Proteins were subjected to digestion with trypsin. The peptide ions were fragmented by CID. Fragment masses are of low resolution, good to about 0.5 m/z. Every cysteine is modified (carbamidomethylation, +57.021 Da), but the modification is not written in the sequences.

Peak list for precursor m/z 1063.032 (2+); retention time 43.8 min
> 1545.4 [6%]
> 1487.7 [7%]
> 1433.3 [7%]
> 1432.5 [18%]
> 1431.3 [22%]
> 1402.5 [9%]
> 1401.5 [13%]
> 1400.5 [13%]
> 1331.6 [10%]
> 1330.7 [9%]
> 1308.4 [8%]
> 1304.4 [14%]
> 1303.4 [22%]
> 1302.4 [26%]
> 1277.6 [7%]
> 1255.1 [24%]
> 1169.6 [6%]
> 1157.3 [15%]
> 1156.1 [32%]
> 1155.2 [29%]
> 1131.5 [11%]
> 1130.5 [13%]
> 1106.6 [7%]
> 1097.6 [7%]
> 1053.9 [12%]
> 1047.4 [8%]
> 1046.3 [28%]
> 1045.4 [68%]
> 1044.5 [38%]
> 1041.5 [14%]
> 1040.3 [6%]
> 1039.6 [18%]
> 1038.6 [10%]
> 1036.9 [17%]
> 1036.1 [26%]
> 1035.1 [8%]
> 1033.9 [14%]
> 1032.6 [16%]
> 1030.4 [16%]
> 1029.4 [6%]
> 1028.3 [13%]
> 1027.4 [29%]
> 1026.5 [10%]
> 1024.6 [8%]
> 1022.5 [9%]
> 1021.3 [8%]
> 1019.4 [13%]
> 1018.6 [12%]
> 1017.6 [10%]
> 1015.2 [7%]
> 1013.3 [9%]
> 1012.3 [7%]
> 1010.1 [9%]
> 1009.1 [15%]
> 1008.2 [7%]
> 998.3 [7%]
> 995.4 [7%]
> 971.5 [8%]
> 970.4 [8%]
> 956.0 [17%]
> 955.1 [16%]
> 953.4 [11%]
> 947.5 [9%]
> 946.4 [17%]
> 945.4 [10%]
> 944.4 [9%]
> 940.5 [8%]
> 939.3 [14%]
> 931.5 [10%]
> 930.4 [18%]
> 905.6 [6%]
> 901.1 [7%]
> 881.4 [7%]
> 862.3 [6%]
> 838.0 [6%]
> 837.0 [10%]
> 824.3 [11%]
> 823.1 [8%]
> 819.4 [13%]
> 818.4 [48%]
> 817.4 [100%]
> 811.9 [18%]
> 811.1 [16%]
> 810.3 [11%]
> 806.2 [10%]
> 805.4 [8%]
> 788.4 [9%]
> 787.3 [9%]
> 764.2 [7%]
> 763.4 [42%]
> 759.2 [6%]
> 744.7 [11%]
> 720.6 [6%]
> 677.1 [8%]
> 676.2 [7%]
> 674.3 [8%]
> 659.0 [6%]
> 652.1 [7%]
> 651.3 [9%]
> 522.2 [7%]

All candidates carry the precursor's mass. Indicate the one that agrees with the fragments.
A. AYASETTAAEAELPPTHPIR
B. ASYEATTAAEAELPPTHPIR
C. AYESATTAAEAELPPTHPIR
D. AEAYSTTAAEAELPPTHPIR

Final answer: C, AYESATTAAEAELPPTHPIR.

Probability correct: 0.99
Peaks accounted for:
- y6, 720.6
- y7, 817.4
- y8, 930.4
- y10, 1130.5
- y12, 1330.7
- y17^2, 881.4
- b10, 995.4
- b13, 1308.4
- p-H2O^2, 1053.9
- y7 iso1, 818.4
- y8 iso1, 931.5
- y10 iso1, 1131.5